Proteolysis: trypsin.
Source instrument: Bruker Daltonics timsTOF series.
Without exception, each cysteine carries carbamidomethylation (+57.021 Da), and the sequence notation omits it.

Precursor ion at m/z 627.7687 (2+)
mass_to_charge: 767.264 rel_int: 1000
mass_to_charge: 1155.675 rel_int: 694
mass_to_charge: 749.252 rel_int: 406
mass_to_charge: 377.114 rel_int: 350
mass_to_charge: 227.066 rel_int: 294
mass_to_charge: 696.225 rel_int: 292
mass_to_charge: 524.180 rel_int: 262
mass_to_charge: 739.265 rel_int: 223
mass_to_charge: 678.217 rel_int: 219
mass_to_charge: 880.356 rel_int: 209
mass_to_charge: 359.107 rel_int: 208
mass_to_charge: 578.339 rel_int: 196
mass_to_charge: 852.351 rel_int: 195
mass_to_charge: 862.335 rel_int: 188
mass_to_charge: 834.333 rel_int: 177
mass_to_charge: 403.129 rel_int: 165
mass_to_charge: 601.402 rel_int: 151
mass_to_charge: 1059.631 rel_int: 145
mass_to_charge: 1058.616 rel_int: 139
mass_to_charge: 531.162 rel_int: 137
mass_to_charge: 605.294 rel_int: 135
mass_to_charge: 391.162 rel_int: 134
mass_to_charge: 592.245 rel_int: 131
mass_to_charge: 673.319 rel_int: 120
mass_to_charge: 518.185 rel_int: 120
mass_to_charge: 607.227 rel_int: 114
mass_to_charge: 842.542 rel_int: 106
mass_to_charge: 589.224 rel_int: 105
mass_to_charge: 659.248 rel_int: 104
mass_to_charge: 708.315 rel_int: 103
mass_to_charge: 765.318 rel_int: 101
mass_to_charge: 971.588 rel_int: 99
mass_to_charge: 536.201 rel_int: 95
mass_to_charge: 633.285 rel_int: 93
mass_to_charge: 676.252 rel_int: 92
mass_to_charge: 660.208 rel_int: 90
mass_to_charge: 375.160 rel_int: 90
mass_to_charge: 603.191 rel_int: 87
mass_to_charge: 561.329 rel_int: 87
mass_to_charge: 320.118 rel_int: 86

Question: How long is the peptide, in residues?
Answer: The peptide has 11 residues.

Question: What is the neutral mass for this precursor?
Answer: Subtract 1.00728 from the m/z and multiply the result by 2: 1253.523 Da.

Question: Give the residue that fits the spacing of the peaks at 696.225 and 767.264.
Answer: The distance between the peaks is 71.039, which fits the residue mass of alanine (A), 71.037.

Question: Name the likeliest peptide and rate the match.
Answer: CSEFGDAIIEN
ID confidence: 98%

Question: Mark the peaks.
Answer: 377.11 b3, 524.18 b4, 696.23 b6, 767.26 b7, 880.36 b8, 359.11 b3-H2O, 678.22 b6-H2O, 749.25 b7-H2O, 862.34 b8-H2O, 739.27 a7, 852.35 a8, 391.16 int(FGDA)

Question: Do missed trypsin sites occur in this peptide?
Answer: Count: 0.

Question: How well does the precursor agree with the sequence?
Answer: Error in ppm: -0.5 (calculated m/z 627.7690).